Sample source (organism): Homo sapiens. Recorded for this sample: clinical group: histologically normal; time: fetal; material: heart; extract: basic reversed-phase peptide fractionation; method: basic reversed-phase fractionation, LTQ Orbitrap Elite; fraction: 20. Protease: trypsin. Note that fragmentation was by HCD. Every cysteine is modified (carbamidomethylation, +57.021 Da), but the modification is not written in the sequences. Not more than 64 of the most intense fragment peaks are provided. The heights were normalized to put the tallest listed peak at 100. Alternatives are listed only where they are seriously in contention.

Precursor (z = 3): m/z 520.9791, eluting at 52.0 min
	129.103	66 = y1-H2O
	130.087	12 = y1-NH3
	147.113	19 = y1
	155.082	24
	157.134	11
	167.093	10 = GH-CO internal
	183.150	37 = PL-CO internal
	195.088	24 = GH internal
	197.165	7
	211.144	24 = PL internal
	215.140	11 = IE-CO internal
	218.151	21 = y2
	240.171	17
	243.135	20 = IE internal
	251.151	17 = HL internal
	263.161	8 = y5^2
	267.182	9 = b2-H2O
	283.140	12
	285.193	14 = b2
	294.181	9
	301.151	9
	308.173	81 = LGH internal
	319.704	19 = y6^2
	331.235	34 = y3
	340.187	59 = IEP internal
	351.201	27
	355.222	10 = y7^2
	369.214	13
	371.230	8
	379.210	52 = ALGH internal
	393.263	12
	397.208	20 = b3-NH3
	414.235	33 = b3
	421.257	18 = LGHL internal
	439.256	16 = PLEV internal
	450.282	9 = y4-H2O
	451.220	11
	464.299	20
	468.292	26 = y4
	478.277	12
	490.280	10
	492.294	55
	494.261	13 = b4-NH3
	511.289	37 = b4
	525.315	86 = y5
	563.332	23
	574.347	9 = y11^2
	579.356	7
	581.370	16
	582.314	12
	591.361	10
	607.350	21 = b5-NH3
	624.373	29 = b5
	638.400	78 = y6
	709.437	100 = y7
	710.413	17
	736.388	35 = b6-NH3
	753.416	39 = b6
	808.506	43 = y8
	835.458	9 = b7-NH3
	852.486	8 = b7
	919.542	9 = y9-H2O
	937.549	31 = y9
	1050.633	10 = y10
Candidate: [+43.0058]-KIEPLEVALGHLAK
P(correct): 99%
Could also be: none found
Modified residues: carbamylation on the N-terminus | Formula: C71H121N19O20 | Mass error: +7.6 ppm | Matched intensity: 78% | Bonds covered: 12 of 13 | From protein: Titin (TTN, Q8WZ42) | Protein positions: 4388-4401 | Precursor neutral mass: 1559.915 Da